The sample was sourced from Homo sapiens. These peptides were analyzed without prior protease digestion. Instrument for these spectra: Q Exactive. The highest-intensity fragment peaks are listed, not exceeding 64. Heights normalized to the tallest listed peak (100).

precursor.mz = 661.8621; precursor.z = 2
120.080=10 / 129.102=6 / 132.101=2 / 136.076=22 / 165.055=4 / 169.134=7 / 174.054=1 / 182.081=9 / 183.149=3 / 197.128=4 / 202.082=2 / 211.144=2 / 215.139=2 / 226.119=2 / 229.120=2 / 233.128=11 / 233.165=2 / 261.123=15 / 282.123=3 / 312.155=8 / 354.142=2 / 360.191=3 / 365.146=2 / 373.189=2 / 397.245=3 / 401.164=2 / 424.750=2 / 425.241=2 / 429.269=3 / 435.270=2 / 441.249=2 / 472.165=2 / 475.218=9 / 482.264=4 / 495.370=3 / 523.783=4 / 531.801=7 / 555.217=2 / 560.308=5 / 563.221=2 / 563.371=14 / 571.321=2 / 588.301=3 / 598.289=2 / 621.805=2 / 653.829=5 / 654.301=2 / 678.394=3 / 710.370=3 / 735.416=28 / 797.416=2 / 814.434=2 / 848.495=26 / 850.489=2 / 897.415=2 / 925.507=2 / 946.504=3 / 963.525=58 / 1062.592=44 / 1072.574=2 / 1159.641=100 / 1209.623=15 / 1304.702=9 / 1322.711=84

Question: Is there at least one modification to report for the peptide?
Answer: No, nothing to report.

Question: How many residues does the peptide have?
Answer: Residues: 11.

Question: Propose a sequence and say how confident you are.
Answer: YPVDLGDKFRL
Conf.: 0.99

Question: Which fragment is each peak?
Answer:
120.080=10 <F immonium> / 129.102=6 <unknown> / 132.101=2 <y1> / 136.076=22 <Y immonium> / 165.055=4 <unknown> / 169.134=7 <internal PV-28> / 174.054=1 <unknown> / 182.081=9 <unknown> / 183.149=3 <unknown> / 197.128=4 <internal PV> / 202.082=2 <unknown> / 211.144=2 <unknown> / 215.139=2 <unknown> / 226.119=2 <unknown> / 229.120=2 <internal DL> / 233.128=11 <a2> / 233.165=2 <unknown> / 261.123=15 <b2> / 282.123=3 <unknown> / 312.155=8 <internal PVD> / 354.142=2 <unknown> / 360.191=3 <b3> / 365.146=2 <unknown> / 373.189=2 <unknown> / 397.245=3 <unknown> / 401.164=2 <internal DLGD> / 424.750=2 <y7^2+> / 425.241=2 <internal PVDL> / 429.269=3 <unknown> / 435.270=2 <y3> / 441.249=2 <unknown> / 472.165=2 <unknown> / 475.218=9 <b4> / 482.264=4 <y8^2+> / 495.370=3 <unknown> / 523.783=4 <unknown> / 531.801=7 <y9^2+> / 555.217=2 <unknown> / 560.308=5 <a5> / 563.221=2 <unknown> / 563.371=14 <y4> / 571.321=2 <y10-18^2+> / 588.301=3 <b5> / 598.289=2 <unknown> / 621.805=2 <unknown> / 653.829=5 <unknown> / 654.301=2 <unknown> / 678.394=3 <y5> / 710.370=3 <unknown> / 735.416=28 <y6> / 797.416=2 <unknown> / 814.434=2 <unknown> / 848.495=26 <y7> / 850.489=2 <unknown> / 897.415=2 <unknown> / 925.507=2 <unknown> / 946.504=3 <y8-17> / 963.525=58 <y8> / 1062.592=44 <y9> / 1072.574=2 <unknown> / 1159.641=100 <y10> / 1209.623=15 <unknown> / 1304.702=9 <unknown> / 1322.711=84 <precursor>